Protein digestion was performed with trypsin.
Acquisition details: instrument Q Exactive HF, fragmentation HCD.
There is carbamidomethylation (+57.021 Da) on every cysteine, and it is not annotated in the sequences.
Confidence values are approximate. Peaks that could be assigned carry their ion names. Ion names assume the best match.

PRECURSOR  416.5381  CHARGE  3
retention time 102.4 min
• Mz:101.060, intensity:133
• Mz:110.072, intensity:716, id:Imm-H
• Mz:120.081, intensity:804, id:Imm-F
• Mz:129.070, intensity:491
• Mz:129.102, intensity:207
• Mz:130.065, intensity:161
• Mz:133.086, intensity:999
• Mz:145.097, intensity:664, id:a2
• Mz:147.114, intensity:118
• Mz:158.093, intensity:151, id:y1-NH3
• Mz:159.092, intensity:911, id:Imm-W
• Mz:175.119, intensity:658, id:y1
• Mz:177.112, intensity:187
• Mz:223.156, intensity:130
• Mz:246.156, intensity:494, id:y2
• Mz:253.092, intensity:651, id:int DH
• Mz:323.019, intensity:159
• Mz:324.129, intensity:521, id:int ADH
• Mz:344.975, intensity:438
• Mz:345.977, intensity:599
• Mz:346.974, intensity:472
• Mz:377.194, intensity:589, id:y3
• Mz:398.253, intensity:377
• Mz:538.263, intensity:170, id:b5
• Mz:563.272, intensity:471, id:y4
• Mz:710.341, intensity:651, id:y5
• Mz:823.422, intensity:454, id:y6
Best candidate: TADHLFWMAR (99%)
Modified residues: none
Share of listed intensity explained: 64%
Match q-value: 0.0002
Stretches of unproven order: T1-H4